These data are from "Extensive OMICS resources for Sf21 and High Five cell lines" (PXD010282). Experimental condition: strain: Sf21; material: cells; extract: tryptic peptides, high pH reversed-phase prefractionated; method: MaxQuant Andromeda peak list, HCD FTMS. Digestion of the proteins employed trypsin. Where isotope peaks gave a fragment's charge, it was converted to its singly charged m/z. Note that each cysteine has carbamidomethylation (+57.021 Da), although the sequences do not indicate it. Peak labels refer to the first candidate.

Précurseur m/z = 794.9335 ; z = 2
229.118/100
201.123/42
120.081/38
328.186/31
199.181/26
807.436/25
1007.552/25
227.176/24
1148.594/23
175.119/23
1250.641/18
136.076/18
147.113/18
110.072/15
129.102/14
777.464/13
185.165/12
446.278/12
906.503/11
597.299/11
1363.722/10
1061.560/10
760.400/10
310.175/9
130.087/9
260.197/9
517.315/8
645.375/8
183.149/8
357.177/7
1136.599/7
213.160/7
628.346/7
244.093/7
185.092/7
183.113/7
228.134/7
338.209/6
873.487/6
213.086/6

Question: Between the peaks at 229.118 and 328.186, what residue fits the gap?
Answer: The peaks are 99.068 apart, matching valine (V) with residue mass 99.068.

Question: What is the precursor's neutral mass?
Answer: The expression (m/z − 1.00728) × 2 evaluates to 1587.852 Da.

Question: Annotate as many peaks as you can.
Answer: y1 = 147.113, y2 = 260.197, y3 = 446.278, y4 = 517.315, y5 = 645.375, y6 = 760.400, y7 = 873.487, y9 = 1061.560, y10 = 1148.594, b2 = 229.118, b3 = 328.186, y1-H2O = 129.102, y1-NH3 = 130.087, y5-NH3 = 628.346, b3-H2O = 310.175, a2 = 201.123, internal VL-CO = 185.165, internal VL = 213.160, internal DQ = 244.093, internal LDQ = 357.177

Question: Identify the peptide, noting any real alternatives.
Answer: VEVLSSTLDQAWLK
Chance of being right: 0.99

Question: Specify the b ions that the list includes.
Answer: b2 and b3.